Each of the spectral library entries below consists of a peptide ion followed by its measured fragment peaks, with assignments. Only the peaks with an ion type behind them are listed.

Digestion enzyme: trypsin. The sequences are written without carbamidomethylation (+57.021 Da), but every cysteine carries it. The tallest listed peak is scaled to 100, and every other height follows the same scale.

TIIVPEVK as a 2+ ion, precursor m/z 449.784
* mz[70.065]=16 <imm(P)>
* mz[72.081]=45 <imm(V)>
* mz[74.060]=7 <a1>
* mz[84.044]=7 <imm(E-H2O)>
* mz[84.081]=8 <imm(K-NH3)>
* mz[86.096]=46 <imm(L/I)>
* mz[102.055]=4 <imm(E)>
* mz[129.102]=12 <y1-H2O>
* mz[130.086]=5 <y1-NH3>
* mz[147.113]=11 <y1>
* mz[185.165]=6 <int IV-CO>
* mz[187.144]=100 <a2>
* mz[197.129]=1 <b2-H2O>
* mz[213.160]=4 <int IV>
* mz[215.139]=15 <b2>
* mz[227.102]=10 <int PE>
* mz[228.171]=1 <y2-H2O>
* mz[246.181]=11 <y2>
* mz[326.170]=10 <int VPE>
* mz[328.225]=1 <b3>
* mz[375.224]=1 <y3>
* mz[472.277]=28 <y4>
* mz[571.344]=4 <y5>
* mz[684.430]=9 <y6>
Reliability: confident, 99%

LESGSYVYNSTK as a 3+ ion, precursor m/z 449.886
* mz[102.055]=13 <imm(E)>
* mz[116.071]=2 <y2-NH3++>
* mz[129.102]=19 <y1-H2O>
* mz[130.087]=8 <y1-NH3>
* mz[136.076]=100 <imm(Y)>
* mz[147.113]=18 <y1>
* mz[214.083]=2 <int SGS-H2O>
* mz[215.139]=9 <a2>
* mz[230.150]=5 <y2-H2O>
* mz[232.093]=2 <int SGS>
* mz[243.134]=10 <b2>
* mz[248.160]=7 <y2>
* mz[290.114]=2 <int GSY-H2O>
* mz[308.125]=2 <int GSY>
* mz[317.182]=2 <y3-H2O>
* mz[335.192]=16 <y3>
* mz[347.134]=3 <int YNS-H2O>
* mz[365.145]=2 <int YNS>
* mz[369.177]=1 <b4-H2O>
* mz[456.208]=3 <b5-H2O>
* mz[474.218]=2 <b5>
* mz[594.288]=1 <y5-H2O>
* mz[595.274]=5 <y5-NH3>
* mz[612.298]=44 <y5>
* mz[619.268]=4 <b6-H2O>
* mz[711.366]=10 <y6>
Reliability: confident, 99%

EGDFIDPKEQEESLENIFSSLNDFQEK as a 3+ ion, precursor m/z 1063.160
* mz[302.099]=3 <b3>
* mz[357.175]=4 <int LEN>
* mz[431.156]=3 <b4-H2O>
* mz[449.165]=4 <b4>
* mz[516.248]=7 <b9++>
* mz[534.258]=3 <y9++>
* mz[544.241]=3 <b5-H2O>
* mz[551.278]=10 <y4>
* mz[562.247]=3 <b5>
* mz[659.268]=2 <b6-H2O>
* mz[666.309]=3 <y5>
* mz[677.276]=9 <b6>
* mz[752.827]=3 <b13++>
* mz[780.356]=20 <y6>
* mz[893.437]=7 <y7>
* mz[941.450]=2 <y16-H2O++>
* mz[980.467]=22 <y8>
* mz[1052.494]=4 <b18-NH3++>
* mz[1067.498]=50 <y9>
* mz[1070.490]=7 <y18-NH3++>
* mz[1214.570]=100 <y10>
* mz[1417.618]=2 <b12>
* mz[1441.715]=2 <y12>
* mz[1570.737]=3 <y13>
* mz[1973.902]=9 <b17>
Reliability: confident, 99%